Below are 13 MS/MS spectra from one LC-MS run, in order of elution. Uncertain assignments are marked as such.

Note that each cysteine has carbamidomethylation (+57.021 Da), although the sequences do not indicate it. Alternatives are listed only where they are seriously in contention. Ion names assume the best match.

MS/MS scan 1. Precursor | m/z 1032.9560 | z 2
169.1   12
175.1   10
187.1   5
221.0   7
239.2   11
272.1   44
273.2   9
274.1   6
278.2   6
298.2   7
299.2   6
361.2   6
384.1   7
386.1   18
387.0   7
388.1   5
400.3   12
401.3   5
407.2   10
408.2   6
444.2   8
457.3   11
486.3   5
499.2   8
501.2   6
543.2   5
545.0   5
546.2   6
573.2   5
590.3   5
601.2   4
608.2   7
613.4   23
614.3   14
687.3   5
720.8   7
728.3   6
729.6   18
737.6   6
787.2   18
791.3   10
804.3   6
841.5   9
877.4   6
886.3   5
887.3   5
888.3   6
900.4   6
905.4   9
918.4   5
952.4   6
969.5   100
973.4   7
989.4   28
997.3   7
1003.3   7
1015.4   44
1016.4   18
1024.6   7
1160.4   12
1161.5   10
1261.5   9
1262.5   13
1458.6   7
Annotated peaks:
175.1	y1 +R
272.1	y2 +P
400.3	y3 +K
499.2	y4 +V
613.4	y5 +N
728.3	y6 +D
989.4	y8 +TC
1261.5	y11 +TGN
729.6	y13(2+) +PV
221.0	b2 +GM[+31.9898]
278.2	b3 +G
407.2	b4 +E
608.2	b6 +SN
804.3	b8 +PV
905.4	b9 +T
590.3	b6-18
687.3	b7-18
787.2	b8-17
887.3	b9-18
877.4	a9
1160.4	y10 or b12-17
What it could be: {"GM[+31.9898]GESNPVTGNTCDNVKPR": "85%"}
Monoisotopic mass: 2063.9001 Da
Precursor mass error: -1.3 ppm
Cleavages seen: 13 of 18
Stretches of unproven order: G1-M2, S5-N6, P7-V8, G10-N11, T12-C13

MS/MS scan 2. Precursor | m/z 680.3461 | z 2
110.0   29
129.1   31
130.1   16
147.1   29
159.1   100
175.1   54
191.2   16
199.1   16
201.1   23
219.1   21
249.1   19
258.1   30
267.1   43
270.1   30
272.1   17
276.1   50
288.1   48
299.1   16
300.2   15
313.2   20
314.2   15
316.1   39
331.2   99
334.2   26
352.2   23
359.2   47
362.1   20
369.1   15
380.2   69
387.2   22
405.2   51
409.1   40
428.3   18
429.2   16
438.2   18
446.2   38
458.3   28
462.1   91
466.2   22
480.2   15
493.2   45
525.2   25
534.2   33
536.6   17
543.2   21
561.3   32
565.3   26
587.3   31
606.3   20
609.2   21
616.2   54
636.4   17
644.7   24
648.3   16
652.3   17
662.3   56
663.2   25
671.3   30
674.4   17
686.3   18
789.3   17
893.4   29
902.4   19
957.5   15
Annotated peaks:
175.1	y1 +R
331.2	y2 +R
446.2	y3 +D
561.3	y4 +N[+0.9840]
674.4	y5 +I
387.2	y6(2+) +V
902.4	y7 +E
159.1	b2 +AS
288.1	b3 +E
359.2	b4 +A
458.3	b5 +V
587.3	b6 +E
686.3	b7 +V
313.2	y2-18
428.3	y3-18
543.2	y4-18
270.1	b3-18
671.3	p-18(2+)
What it could be: {"ASEAVEVIN[+0.9840]DRR": "98%"}
Monoisotopic mass: 1358.6790 Da
Precursor mass error: -1.0 ppm
Cleavages seen: 10 of 11
Protein's organism: Salmonella phage
Stretches of unproven order: A1-S2

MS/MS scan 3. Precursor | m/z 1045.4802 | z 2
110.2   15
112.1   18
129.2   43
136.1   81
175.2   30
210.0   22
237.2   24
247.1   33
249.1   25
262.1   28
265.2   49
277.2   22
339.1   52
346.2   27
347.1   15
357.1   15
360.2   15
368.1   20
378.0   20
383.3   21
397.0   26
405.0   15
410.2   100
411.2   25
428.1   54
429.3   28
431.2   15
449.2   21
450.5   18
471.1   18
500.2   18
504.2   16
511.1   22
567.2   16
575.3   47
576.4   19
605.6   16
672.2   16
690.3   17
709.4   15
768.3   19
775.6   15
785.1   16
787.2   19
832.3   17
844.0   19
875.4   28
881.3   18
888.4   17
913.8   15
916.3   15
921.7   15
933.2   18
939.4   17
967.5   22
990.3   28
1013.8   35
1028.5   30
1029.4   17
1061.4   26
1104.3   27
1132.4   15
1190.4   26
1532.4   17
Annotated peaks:
346.2	y3 +KAK
575.3	y6 +GGD
690.3	y7 +D
875.4	y9 +NA
990.3	y10 +D
1061.4	y11 +A
1132.4	y12 +A
775.6	y16(2+)
265.2	b2 +YT
428.1	b3 +Y
1029.4	b9
129.2	y1-18
247.1	b2-18
410.2	b3-18
237.2	a2
411.2	b3-18 M+1
576.4	y6 M+1
What it could be: {"YTYLAAW[+31.9898]GAADNADGGDKAK": "85%"}
Monoisotopic mass: 2088.9389 Da
Precursor mass error: +3.3 ppm
Cleavages seen: 10 of 19
Stretches of unproven order: Y1-T2, A5-G8, N12-A13, G15-D17, K18-K20

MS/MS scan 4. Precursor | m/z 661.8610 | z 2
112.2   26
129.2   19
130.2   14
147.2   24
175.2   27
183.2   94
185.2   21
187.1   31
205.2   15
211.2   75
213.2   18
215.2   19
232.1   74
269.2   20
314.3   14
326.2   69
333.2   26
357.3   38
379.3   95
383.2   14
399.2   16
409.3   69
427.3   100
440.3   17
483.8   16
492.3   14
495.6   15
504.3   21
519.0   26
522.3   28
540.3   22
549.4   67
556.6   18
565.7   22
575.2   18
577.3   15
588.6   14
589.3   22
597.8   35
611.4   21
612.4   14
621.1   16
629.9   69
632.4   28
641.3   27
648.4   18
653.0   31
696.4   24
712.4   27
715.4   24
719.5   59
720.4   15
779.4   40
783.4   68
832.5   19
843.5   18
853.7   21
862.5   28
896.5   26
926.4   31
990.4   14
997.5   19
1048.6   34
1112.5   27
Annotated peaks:
147.2	y1 +K
357.3	y3 +PL
504.3	y4 +M[+15.9949]
641.3	y5 +H
712.4	y6 +A
783.4	y7 +A
896.5	y8 +I
997.5	y9 +T
1112.5	y10 +D
211.2	b2 +[+26.0157]-LA
326.2	b3 +D
427.3	b4 +T
540.3	b5 +I
611.4	b6 +A
129.2	y1-18
409.3	b4-18
522.3	b5-18
112.2	a1
183.2	a2
399.2	a4
653.0	p-18(2+)
What it could be: {"[+26.0157]-LADTIAAHM[+15.9949]PLK": "90%"}
Monoisotopic mass: 1321.7064 Da
Precursor mass error: +0.8 ppm
Cleavages seen: 9 of 11
Stretches of unproven order: L1-A2, P10-L11

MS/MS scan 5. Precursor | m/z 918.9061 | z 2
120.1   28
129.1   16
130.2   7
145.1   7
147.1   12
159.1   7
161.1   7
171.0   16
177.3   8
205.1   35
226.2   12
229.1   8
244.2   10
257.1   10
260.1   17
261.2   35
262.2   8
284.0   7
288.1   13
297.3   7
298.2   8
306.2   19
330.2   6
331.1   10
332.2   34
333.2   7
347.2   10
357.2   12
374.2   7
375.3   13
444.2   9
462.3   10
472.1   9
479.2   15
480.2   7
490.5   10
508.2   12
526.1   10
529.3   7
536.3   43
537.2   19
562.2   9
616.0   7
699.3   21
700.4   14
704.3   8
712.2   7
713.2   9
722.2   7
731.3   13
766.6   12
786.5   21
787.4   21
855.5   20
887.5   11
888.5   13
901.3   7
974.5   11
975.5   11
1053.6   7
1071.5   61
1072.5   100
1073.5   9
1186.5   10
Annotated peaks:
147.1	y1 +K
261.2	y2 +N
332.2	y3 +A
479.2	y4 +F
536.3	y5 +G
699.3	y6 +Y
786.5	y7 +S
887.5	y8 +T
974.5	y9 +S
1071.5	y10 +P
766.6	y15(2+)
205.1	b2 +FG
306.2	b3 +T
508.2	b5 +SN[+0.9840]
129.1	y1-18
244.2	y2-17
462.3	y4-17
1053.6	y10-18
288.1	b3-18
177.3	a2
What it could be: {"FGTSN[+0.9840]GSNPSTSYGFANK": "80%", "FGTSNGSN[+0.9840]PSTSYGFANK": "20%"}

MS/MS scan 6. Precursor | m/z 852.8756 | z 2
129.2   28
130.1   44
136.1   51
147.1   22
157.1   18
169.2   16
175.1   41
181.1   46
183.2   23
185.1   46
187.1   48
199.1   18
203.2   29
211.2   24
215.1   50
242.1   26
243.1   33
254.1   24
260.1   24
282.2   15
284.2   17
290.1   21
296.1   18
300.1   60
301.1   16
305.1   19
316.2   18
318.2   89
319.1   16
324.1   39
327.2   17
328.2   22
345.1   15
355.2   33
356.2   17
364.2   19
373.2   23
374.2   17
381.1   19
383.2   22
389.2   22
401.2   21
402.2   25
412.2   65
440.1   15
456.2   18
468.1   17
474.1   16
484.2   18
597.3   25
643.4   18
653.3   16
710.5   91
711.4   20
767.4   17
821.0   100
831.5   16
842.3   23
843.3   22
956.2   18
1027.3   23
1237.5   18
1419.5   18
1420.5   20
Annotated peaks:
147.1	y1 +K
364.2	y3 +CG
842.3	y7
324.1	b2 +YC
381.1	b3 +G
468.1	b4 +S
129.2	y1-18
187.1	y2-17
296.1	a2
440.1	a4
What it could be: {"YCGSPIALSFDECGK via the M+1 peak": "55%", "QESEADDYSYDLLR via the M+1 peak": "5%"}

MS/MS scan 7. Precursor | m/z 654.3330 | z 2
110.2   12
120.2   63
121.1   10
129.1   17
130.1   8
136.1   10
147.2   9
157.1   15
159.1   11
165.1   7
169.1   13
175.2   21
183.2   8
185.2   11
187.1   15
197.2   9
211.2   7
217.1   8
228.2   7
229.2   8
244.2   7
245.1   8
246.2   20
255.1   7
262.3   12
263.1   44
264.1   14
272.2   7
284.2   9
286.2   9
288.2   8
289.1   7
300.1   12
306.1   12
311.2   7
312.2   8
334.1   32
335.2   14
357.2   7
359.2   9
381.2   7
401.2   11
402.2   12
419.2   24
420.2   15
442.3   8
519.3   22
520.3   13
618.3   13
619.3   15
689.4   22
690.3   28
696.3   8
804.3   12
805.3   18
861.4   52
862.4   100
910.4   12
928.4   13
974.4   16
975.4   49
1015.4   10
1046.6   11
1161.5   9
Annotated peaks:
175.2	y1 +R
262.3	y2 +S
519.3	y5 +SAV
618.3	y6 +V
689.4	y7 +A
804.3	y8 +D
861.4	y9 +G
974.4	y10 +I
263.1	b2 +FN[+0.9840]
334.1	b3 +A
619.3	b6 +IGD
690.3	b7 +A
1046.6	b11
157.1	y1-18
244.2	y2-18
246.2	b2-17
306.1	a3
419.2	a4
245.1	b2-18 or y2-17
What it could be: {"FN[+0.9840]AIGDAVSAVSR": "95%"}
Monoisotopic mass: 1306.6517 Da
Precursor mass error: -0.2 ppm
Cleavages seen: 9 of 12
Stretches of unproven order: F1-N2, S9-V11

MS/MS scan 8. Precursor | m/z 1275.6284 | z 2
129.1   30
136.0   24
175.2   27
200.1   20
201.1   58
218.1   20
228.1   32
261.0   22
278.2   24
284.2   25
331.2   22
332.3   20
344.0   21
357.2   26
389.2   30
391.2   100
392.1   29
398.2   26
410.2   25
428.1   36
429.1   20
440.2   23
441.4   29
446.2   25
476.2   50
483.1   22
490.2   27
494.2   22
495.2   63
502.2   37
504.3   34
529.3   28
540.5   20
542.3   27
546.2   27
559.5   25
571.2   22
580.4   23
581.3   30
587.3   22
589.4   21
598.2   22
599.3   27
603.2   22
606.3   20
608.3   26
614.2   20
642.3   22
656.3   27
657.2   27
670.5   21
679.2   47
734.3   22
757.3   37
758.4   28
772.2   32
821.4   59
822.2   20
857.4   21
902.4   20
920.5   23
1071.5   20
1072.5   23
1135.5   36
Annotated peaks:
218.1	y2 +AK
331.2	y3 +L
606.3	y5 +QM[+15.9949]
734.3	y6 +Q
821.4	y7 +S
920.5	y8 +V
1135.5	y10 +SQ
201.1	b2 +EA
428.1	b4 +IN
772.2	b8
129.1	y1-18
200.1	y2-18
902.4	y8-18
410.2	b4-18
542.3	b5-17
598.2	b6-18
599.3	b6-17
656.3	b7-17
822.2	y7 M+1
What it could be: {"EAINMGGVSEVVDLSQVSQQM[+15.9949]LAK via the M+1 peak": "50%", "EAIN[+0.9840]MGGVSEVVDLSQVSQQM[+15.9949]LAK": "40%"}

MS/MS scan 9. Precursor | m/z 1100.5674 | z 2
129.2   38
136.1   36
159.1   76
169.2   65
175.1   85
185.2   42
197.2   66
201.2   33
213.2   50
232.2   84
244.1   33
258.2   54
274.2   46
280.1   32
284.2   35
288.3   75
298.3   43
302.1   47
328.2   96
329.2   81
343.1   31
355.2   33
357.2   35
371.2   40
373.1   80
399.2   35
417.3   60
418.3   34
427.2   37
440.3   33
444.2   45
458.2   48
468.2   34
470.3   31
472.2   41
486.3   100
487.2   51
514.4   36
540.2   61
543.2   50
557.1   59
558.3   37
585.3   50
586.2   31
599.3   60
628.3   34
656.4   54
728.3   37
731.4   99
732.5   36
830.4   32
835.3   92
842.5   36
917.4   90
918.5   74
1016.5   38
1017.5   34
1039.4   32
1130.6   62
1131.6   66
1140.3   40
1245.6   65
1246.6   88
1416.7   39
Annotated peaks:
175.1	y1 +R
288.3	y2 +L
417.3	y3 +E
731.4	y6 +SQV
830.4	y7 +V
917.4	y8 +S
1016.5	y9 +V
1131.6	y10 +N[+0.9840]
1245.6	y11 +N
213.2	b2 +VL
328.2	b3 +D
514.4	b4 +W
585.3	b5 +A
656.4	b6 +A
842.5	b8 +EG
185.2	a2
159.1	immonium W
732.5	y6 M+1
What it could be: {"VLDWAAEGLNN[+0.9840]VSVSQVELR": "50%", "VLDWAAEGLN[+0.9840]NVSVSQVELR": "35%", "VLDWAAEGLNNVSVSQ[+0.9840]VELR": "5%"}

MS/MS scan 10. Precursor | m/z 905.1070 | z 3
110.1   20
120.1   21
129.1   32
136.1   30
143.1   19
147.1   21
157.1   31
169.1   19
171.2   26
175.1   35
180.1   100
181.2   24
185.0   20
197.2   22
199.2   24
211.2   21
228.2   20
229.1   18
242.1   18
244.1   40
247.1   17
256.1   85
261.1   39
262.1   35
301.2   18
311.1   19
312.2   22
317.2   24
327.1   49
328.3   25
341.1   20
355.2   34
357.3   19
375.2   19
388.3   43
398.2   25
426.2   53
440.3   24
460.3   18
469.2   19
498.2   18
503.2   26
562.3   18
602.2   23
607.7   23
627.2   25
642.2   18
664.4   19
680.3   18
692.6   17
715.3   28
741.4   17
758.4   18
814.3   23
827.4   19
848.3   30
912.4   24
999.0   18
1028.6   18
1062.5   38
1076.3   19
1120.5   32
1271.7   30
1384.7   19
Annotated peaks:
175.1	y1 +R
312.2	y2 +H
562.3	y4 +SY
664.4	y11(2+)
848.3	y15(2+)
912.4	y17(2+) +GA
1062.5	y21(2+)
261.1	b2 +IM[+15.9949]
375.2	b3 +N
388.3	b8(2+)
602.2	b13(2+)
1120.5	b23(2+)
157.1	y1-18
357.3	b3-18
110.1	immonium H
136.1	immonium Y
What it could be: {"IM[+15.9949]NTNGAGDGALAALLHDITAN[+0.9840]SYHR": "40%", "IM[+15.9949]NTN[+0.9840]GAGDGALAALLHDITANSYHR": "25%"}

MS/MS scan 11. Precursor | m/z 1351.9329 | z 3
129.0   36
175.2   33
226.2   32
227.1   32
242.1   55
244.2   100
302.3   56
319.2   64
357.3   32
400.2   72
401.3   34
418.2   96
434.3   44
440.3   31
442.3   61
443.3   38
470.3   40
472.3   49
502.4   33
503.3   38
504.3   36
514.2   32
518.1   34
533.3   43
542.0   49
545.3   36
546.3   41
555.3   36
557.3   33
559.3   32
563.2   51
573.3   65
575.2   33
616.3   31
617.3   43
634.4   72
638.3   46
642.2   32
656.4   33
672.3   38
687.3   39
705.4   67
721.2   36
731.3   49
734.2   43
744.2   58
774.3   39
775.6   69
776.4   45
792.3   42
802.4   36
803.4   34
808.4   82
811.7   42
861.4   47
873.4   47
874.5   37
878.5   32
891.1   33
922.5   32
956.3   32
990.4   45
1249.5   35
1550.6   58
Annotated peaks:
175.2	y1 +R
319.2	y3 +SG
533.3	y5 +DV
634.4	y6 +T
861.4	y8 +QV
990.4	y9 +E
1249.5	y12 +STA
638.3	b6
808.4	b8 +AV
922.5	b9 +N
400.2	b4-18 or y4-18
418.2	y4 or b4
What it could be: {"AMSQGM[+31.9898]AVNENM[+15.9949]TDDEVGMLIFAPGFSTAEQVTDVSGR": "15%", "AMSQGM[+31.9898]AVNENMTDDEVGM[+15.9949]LIFAPGFSTAEQVTDVSGR": "10%", "AM[+31.9898]SQGMAVNENM[+15.9949]TDDEVGMLIFAPGFSTAEQVTDVSGR": "10%"}

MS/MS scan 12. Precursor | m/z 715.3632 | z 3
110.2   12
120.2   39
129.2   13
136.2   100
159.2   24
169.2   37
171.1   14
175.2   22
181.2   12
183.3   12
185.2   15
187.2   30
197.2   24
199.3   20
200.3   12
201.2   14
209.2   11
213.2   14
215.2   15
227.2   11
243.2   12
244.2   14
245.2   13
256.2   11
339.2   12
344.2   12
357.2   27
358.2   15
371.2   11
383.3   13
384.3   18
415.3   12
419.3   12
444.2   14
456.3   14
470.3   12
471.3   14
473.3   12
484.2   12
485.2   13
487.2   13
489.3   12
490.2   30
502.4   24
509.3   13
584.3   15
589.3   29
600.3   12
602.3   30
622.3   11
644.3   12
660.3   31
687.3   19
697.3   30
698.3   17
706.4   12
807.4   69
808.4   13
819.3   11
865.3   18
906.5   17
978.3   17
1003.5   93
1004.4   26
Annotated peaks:
175.2	y1 +R
419.3	y3 +ML
490.2	y4 +A
589.3	y5 +V
660.3	y6 +A
807.4	y7 +F
906.5	y8 +V
1003.5	y9 +P
502.4	y9(2+)
584.3	y10(2+) +Y
697.3	y12(2+) +NI
509.3	b4
622.3	b5 +I
865.3	b7 +EN
978.3	b8 +I
473.3	y4-17
120.2	immonium F
136.2	immonium Y
808.4	y7 M+1
1004.4	y9 M+1
What it could be: {"YDTQ[+0.9840]IENIYPVFAVAMLR": "90%"}
Monoisotopic mass: 2143.0660 Da
Precursor mass error: +0.8 ppm
Cleavages seen: 13 of 17
Protein's organism: Salmonella phage
Stretches of unproven order: Y1-Q4, M16-L17

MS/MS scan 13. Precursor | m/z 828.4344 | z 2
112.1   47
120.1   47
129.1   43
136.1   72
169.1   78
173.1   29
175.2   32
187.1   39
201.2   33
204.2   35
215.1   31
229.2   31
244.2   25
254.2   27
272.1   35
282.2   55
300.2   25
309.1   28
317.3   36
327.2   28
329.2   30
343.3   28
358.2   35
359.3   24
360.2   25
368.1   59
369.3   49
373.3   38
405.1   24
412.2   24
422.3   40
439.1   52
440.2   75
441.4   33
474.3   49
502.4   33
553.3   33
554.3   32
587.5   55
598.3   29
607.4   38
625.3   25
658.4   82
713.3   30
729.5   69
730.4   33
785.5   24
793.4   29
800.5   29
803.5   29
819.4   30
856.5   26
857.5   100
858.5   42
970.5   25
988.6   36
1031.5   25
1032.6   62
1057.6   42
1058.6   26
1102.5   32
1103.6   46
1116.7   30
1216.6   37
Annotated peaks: no ion series assigned
What it could be: unknown

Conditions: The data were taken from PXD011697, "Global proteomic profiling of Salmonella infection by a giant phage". Source organism: Salmonella phage SPN3US. Recorded for this sample: material: cells; medium: M9CA medium with glucose. Enzyme used for proteolysis: trypsin. Instrument for these spectra: Orbitrap Fusion Lumos. The fragment scans are low resolution (about ±0.5 m/z).